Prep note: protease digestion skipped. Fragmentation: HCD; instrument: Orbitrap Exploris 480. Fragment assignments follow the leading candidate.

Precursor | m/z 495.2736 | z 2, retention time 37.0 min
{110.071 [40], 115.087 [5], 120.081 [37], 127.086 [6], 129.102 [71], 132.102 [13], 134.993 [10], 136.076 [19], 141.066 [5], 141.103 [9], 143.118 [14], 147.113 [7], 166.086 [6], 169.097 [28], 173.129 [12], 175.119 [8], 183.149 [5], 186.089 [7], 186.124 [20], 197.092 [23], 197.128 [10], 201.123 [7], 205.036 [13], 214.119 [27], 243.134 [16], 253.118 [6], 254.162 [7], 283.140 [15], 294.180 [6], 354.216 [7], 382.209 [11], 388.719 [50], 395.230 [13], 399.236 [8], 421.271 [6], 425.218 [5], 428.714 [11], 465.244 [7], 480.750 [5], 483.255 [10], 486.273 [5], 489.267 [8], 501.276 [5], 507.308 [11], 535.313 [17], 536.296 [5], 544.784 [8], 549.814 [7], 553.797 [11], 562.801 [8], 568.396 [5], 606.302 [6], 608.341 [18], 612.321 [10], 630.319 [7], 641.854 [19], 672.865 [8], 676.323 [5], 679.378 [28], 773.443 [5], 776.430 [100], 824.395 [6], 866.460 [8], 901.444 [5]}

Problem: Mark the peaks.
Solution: 147.113 [y1 +K], 294.180 [y2 +F], 395.230 [y3 +T], 608.341 [y5 +NV], 679.378 [y6 +A], 776.430 [y7 +P], 388.719 [y7++], 214.119 [b2 +VN], 382.209 [b4 +PA], 129.102 [y1-H2O], 197.092 [b2-NH3], 186.124 [a2], 354.216 [a4], 486.273 [parent-H2O++], 283.140 [internal NPA], 483.255 [internal PANVT], 120.081 [imm(F)]

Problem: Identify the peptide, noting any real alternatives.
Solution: VNPANVTFK
Match confidence: 99%